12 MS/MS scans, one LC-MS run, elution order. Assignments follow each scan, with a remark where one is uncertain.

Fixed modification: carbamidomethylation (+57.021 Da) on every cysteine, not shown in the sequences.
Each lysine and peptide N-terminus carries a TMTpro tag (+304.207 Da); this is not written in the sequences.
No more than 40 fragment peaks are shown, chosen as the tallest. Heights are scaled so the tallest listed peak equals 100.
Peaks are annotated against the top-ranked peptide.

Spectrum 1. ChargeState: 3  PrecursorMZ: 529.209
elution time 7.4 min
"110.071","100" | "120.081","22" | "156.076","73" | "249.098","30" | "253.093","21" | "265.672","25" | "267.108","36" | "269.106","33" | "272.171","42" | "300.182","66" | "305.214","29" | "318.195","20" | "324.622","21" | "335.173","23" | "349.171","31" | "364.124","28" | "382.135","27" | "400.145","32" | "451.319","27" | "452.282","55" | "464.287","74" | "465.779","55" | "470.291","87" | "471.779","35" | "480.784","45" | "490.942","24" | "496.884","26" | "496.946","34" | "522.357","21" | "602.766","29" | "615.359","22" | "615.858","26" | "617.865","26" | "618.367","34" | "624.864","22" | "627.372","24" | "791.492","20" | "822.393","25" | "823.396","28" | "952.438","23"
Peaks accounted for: 156.08 = y1; 400.15 = y3; 269.11 = y4(2+); 452.28 = b1; 267.11 = y2-H2O; 382.14 = y3-H2O; 324.62 = y5-H2O(2+); 822.39 = b5-H3PO4; 110.07 = imm H; 120.08 = imm F; 305.21 = cleaved tag
Potential peptides:
* FAS(ph)DDEHDEH, 99%

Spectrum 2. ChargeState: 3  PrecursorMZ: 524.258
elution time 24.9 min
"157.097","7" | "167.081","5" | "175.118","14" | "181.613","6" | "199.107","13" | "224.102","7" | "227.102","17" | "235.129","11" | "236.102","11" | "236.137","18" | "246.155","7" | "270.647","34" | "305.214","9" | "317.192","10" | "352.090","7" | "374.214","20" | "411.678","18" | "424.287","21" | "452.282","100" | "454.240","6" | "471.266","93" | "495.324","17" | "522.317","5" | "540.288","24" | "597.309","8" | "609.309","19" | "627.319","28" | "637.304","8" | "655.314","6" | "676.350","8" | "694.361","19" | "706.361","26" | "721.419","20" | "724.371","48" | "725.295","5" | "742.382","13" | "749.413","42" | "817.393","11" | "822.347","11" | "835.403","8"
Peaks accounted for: 175.12 = y1; 246.16 = y2; 317.19 = y3; 374.21 = y4; 471.27 = y5; 236.14 = y5(2+); 725.30 = y7; 822.35 = y8; 411.68 = y8(2+); 452.28 = b1; 749.41 = b4; 454.24 = y5-NH3; 540.29 = y6-H3PO4; 270.65 = y6-H3PO4(2+); 627.32 = y7-H3PO4; 724.37 = y8-H3PO4; 424.29 = a1; 495.32 = a2; 721.42 = a4; 199.11 = int PE-CO; 227.10 = int PE; 352.09 = int PSS(ph); 305.21 = cleaved tag
Potential peptides:
* FAPEPSS(ph)PGAAR, 95%

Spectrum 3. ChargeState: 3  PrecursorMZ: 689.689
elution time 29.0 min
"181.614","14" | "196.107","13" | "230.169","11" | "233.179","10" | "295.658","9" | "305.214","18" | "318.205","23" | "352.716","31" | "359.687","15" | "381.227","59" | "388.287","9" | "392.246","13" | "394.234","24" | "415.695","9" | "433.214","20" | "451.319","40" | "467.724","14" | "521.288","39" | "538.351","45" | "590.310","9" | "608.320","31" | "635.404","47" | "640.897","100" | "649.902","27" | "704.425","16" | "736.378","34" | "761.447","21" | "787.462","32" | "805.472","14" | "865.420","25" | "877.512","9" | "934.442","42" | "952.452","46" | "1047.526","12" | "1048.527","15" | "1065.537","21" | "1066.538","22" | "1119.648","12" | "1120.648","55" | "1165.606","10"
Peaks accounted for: 451.32 = y1; 538.35 = y2; 635.40 = y3; 318.21 = y3(2+); 392.25 = b1; 521.29 = b2; 608.32 = b3; 736.38 = b4; 865.42 = b5; 952.45 = b6; 1065.54 = b7; 704.43 = y4-H3PO4; 352.72 = y4-H3PO4(2+); 805.47 = y5-H3PO4; 590.31 = b3-H2O; 934.44 = b6-H2O; 1047.53 = b7-H2O; 305.21 = cleaved tag; 1048.53 = b7-H2O+i; 1066.54 = b7+i
Potential peptides:
* SESQESLVTS(ph)PSK, 98%

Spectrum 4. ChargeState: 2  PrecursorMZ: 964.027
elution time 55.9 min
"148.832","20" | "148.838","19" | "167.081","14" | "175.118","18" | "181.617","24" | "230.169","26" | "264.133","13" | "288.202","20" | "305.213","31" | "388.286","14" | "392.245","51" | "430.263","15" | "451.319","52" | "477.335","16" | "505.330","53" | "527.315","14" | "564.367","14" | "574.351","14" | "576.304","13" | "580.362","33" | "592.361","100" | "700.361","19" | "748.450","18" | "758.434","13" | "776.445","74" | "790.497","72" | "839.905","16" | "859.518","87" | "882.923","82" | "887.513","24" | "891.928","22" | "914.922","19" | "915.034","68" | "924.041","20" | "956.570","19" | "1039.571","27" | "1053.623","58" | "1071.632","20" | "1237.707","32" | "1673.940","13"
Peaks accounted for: 451.32 = y1; 580.36 = y2; 790.50 = y4; 576.30 = y7(2+); 392.25 = b1; 505.33 = b2; 592.36 = b3; 776.45 = b5; 859.52 = y5-H3PO4; 956.57 = y6-H3PO4; 1053.62 = y7-H3PO4; 527.32 = y7-H3PO4(2+); 1237.71 = y9-H3PO4; 574.35 = b3-H2O; 758.43 = b5-H2O; 1039.57 = b8-H3PO4; 477.34 = a2; 564.37 = a3; 748.45 = a5; 915.03 = precursor-H3PO4(2+); 305.21 = cleaved tag
Potential peptides:
* SLSPSPPS(ph)PLEK, 99%

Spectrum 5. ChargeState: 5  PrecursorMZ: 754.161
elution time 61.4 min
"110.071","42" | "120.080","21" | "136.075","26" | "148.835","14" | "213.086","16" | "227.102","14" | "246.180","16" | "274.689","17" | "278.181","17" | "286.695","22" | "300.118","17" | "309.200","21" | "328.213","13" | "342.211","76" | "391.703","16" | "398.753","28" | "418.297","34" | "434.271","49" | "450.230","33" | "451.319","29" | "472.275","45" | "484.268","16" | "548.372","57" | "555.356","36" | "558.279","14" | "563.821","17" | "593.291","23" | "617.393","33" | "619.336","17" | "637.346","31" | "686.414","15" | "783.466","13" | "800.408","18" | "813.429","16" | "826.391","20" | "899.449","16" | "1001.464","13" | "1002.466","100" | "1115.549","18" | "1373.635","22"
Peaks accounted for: 637.35 = b4; 800.41 = b5; 1002.47 = b7; 1115.55 = b8; 1373.64 = b10; 619.34 = b4-H2O; 300.12 = int PDS; 110.07 = imm H; 136.08 = imm Y
Potential peptides:
* SASSYSDIEEIATPDSSAPSS(ph)PKLQHGSTE, 20%
* SASSYSDIEEIATPDSSAPSSPKLQHGS(ph)TE, 15%
* SASSYSDIEEIATPDSSAPSSPKLQHGST(ph)E, 10%
* SASSYSDIEEIATPDSSAPS(ph)SPKLQHGSTE, 5%
Too few site-determining ions to place the modification firmly.

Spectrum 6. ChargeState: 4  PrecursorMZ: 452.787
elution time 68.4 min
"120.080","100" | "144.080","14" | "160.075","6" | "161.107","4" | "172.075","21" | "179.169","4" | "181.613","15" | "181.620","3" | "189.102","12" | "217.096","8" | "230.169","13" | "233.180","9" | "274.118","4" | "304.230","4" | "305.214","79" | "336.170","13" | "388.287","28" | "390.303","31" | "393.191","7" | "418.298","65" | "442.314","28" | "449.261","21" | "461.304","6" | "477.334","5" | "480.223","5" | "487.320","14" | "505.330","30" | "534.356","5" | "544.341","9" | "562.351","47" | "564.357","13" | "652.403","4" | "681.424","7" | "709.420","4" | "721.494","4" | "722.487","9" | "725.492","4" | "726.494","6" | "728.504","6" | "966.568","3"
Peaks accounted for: 442.31 = y2(2+); 652.40 = y6(2+); 418.30 = b1; 505.33 = b2; 562.35 = b3; 709.42 = b4; 487.32 = b2-H2O; 544.34 = b3-H2O; 390.30 = a1; 477.33 = a2; 534.36 = a3; 681.42 = a4; 189.10 = int FS(-h2o)-CO; 217.10 = int FS(-h2o); 274.12 = int GFS(-h2o); 120.08 = imm F; 305.21 = cleaved tag
Potential peptides:
* LSGFS(-h2o)FKK, 90%

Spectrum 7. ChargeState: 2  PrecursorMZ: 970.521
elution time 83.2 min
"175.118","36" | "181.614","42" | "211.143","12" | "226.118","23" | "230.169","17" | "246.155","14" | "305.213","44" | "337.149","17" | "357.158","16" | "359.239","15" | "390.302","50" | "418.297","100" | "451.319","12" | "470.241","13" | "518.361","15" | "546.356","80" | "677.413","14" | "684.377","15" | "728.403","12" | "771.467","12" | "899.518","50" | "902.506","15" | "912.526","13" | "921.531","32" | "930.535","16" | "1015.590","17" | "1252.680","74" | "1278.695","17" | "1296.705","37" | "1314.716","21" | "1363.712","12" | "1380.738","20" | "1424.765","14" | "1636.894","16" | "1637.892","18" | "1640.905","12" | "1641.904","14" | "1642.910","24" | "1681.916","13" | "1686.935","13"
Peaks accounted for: 175.12 = y1; 246.16 = y2; 359.24 = y3; 418.30 = b1; 546.36 = b2; 771.47 = b4; 902.51 = b5; 1015.59 = b6; 728.40 = y8-H3PO4; 1424.77 = y14-H3PO4; 390.30 = a1; 518.36 = a2; 921.53 = precursor-H3PO4(2+); 226.12 = int QP; 357.16 = int PQM; 470.24 = int PQML; 305.21 = cleaved tag
Potential peptides:
* IQPQMLVAGATS(ph)IAR, 80%
* IQPQMLVAGAT(ph)SIAR, 20%
Too few site-determining ions to place the modification firmly.

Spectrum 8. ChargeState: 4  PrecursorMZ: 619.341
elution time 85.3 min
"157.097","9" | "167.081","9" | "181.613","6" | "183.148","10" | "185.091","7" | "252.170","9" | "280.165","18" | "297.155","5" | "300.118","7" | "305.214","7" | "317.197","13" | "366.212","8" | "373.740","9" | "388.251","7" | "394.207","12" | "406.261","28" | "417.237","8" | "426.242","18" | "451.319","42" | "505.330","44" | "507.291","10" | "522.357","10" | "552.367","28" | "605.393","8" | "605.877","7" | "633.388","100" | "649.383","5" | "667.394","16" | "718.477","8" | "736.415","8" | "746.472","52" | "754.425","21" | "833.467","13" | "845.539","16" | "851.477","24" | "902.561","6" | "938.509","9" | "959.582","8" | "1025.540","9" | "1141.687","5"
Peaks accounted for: 451.32 = y1; 552.37 = y2; 667.39 = y3; 754.43 = y4; 851.48 = y5; 426.24 = y5(2+); 938.51 = y6; 1025.54 = y7; 406.26 = b1; 505.33 = b2; 633.39 = b3; 746.47 = b4; 845.54 = b5; 902.56 = b6; 959.58 = b7; 649.38 = y3-H2O; 736.42 = y4-H2O; 833.47 = y5-H2O; 417.24 = y5-H2O(2+); 1141.69 = b9-H3PO4; 605.39 = a3; 718.48 = a4; 157.10 = int VG; 167.08 = int SP-H2O; 185.09 = int SP; 300.12 = int PSD; 305.21 = cleaved tag
Potential peptides:
* TVQLVGGLS(ph)PLSSPSDTK, 98%

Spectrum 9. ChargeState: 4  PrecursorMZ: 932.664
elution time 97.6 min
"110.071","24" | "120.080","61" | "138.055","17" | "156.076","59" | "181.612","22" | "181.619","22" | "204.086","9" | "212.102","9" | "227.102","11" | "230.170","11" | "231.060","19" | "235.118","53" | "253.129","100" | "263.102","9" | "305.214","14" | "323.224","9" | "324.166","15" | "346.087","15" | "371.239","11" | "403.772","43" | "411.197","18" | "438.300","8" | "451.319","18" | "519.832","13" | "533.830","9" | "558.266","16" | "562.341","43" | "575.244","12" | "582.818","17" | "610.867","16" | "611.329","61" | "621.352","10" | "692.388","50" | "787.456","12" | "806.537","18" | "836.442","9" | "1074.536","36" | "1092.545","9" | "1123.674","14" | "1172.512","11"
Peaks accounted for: 156.08 = y1; 253.13 = y2; 324.17 = y3; 411.20 = y4; 558.27 = y5; 582.82 = b4(2+); 611.33 = b5(2+); 235.12 = y2-H2O; 806.54 = b2-H3PO4; 403.77 = b2-H3PO4(2+); 533.83 = b4-H3PO4(2+); 1123.67 = b5-H3PO4; 562.34 = b5-H3PO4(2+); 610.87 = b6-H3PO4(2+); 231.06 = int DD; 263.10 = int FD; 346.09 = int DDD; 110.07 = imm H; 120.08 = imm F; 305.21 = cleaved tag
Potential peptides:
* KS(ph)PYGPPPTGLFDDDDGDDDDDFFSAPH, 90%

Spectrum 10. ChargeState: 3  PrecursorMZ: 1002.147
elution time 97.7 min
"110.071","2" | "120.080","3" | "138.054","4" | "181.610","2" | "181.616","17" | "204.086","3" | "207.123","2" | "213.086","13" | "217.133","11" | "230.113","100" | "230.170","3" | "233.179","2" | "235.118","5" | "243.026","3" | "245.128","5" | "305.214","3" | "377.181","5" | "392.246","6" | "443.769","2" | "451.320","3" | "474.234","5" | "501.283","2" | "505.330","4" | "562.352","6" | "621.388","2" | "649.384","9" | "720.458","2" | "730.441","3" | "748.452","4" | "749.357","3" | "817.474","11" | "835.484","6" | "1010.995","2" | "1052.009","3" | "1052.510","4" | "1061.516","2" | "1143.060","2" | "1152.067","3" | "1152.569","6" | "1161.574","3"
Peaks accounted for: 230.11 = y2; 377.18 = y3; 474.23 = y4; 392.25 = b1; 505.33 = b2; 562.35 = b3; 649.38 = b4; 748.45 = b5; 835.48 = b6; 213.09 = y2-NH3; 730.44 = b5-H2O; 817.47 = b6-H2O; 621.39 = a4; 720.46 = a5; 207.12 = int PH-CO; 217.13 = int PF-CO; 235.12 = int PH; 245.13 = int PF; 110.07 = imm H; 120.08 = imm F; 305.21 = cleaved tag
Potential peptides:
* SLGSVSPS(ph)SSGFSSPHSGSTISIPFPN, 30%
* SLGSVSPSSSGFSS(ph)PHSGSTISIPFPN, 20%
* SLGSVSPSSSGFSSPHSGSTIS(ph)IPFPN, 10%
* SLGSVS(ph)PSSSGFSSPHSGSTISIPFPN, 5%
Too few site-determining ions to place the modification firmly.

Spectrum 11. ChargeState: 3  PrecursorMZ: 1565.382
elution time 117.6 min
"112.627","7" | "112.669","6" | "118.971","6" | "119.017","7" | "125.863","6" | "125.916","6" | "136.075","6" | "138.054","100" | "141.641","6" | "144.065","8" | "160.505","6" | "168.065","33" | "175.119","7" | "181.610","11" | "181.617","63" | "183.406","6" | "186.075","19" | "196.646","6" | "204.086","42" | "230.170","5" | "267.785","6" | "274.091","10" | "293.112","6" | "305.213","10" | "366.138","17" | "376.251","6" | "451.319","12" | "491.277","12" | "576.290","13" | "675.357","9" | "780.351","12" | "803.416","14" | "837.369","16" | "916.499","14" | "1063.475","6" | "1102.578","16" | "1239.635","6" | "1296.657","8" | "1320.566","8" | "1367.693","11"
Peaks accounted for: 175.12 = y1; 576.29 = y4; 675.36 = y5; 803.42 = y6; 916.50 = y7; 1102.58 = y8; 1239.64 = y9; 1296.66 = y10; 1367.69 = y11; 376.25 = b1; 491.28 = b2; 780.35 = b4; 837.37 = b5; 1320.57 = b9; 136.08 = imm Y; 305.21 = cleaved tag
Potential peptides:
* ADCEGPEEQQGAEEEEDGAASQGGLYEAIAGHWIQVLQCR as its M+2 isotope, 90%

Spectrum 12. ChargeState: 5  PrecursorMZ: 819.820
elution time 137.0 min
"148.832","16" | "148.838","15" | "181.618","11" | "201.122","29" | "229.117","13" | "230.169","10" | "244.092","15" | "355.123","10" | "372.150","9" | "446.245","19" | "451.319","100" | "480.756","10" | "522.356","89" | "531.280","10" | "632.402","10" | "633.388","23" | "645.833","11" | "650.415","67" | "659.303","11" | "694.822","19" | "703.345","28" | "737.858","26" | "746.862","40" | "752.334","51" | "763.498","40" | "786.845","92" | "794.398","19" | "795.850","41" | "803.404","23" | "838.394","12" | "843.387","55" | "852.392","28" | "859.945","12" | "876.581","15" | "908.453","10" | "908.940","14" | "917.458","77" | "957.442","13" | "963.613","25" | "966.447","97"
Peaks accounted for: 451.32 = y1; 522.36 = y2; 650.42 = y3; 763.50 = y4; 876.58 = y5; 963.61 = y6; 446.25 = b5(2+); 659.30 = b9(2+); 694.82 = b10(2+); 752.33 = b11(2+); 795.85 = b12(2+); 852.39 = b13(2+); 908.94 = b14(2+); 966.45 = b15(2+); 632.40 = y3-H2O; 633.39 = y3-NH3; 480.76 = b6-H3PO4(2+); 531.28 = b7-H3PO4(2+); 645.83 = b10-H3PO4(2+); 703.35 = b11-H3PO4(2+); 746.86 = b12-H3PO4(2+); 786.85 = b12-H2O(2+); 803.40 = b13-H3PO4(2+); 843.39 = b13-H2O(2+); 859.95 = b14-H3PO4(2+); 917.46 = b15-H3PO4(2+); 957.44 = b15-H2O(2+); 201.12 = int LS; 229.12 = int LD; 244.09 = int DQ; 372.15 = int DQQ
Potential peptides:
* DRLSDS(ph)TTGADSLLDISSEADQQDLLSLLQAK as its M+1 isotope, 75%
* DRLS(ph)DSTTGADSLLDISSEADQQDLLSLLQAK as its M+1 isotope, 10%
* DRLSDST(ph)TGADSLLDISSEADQQDLLSLLQAK as its M+1 isotope, 10%
Too few site-determining ions to place the modification firmly.

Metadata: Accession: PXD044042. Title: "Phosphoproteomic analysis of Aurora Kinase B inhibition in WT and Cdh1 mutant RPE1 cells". organism=Homo sapiens. Sample details: strain: RPE1; material: cells; tmt mix: wild type and Cdh1 mutant, barasertib and untreated. Digestion was done with trypsin. The peptide ions were fragmented by HCD; the mass spectrometer was Orbitrap Eclipse.